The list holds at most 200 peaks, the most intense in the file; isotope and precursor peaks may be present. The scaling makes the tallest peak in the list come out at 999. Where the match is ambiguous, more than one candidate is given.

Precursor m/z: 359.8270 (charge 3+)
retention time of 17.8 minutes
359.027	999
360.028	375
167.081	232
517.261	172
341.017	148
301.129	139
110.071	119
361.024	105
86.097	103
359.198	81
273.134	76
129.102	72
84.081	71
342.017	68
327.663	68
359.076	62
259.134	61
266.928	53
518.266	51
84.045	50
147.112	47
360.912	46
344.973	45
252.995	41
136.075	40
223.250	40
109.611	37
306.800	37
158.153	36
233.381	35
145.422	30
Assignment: EMYHPEGSK
Match probability: 90%
Modified residues: none
Elemental formula: C46H68N12O16S
Calculated monoisotopic mass: 1076.4597 Da
Share of listed intensity explained: 23%
Cleavages seen: 4 of 8
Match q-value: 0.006
Source protein: YcjH (BATR1942_03600, A0ABM5LV24)
Residues: 86-94
Taxon: Bacillus atrophaeus
Order not shown by the fragments: E1-M2, P5-S8
Matched peaks:
ion	m/z
E-18 immonium	84.045
K-17 immonium	84.081
H immonium	110.071
y1-18	129.102
Y immonium	136.075
y1	147.112
y5(2+)	259.134
y7(3+)	273.134
y6(2+)	327.663
y5	517.261
y5 iso1	518.266

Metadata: The sample was sourced from Bacillus atrophaeus ATCC 9372. Conditions of this sample: strain: ATCC 9372; material: spores; extract: SDS-PAGE single band, trypsin digest. The digest was prepared with trypsin. Recorded on Q Exactive HF.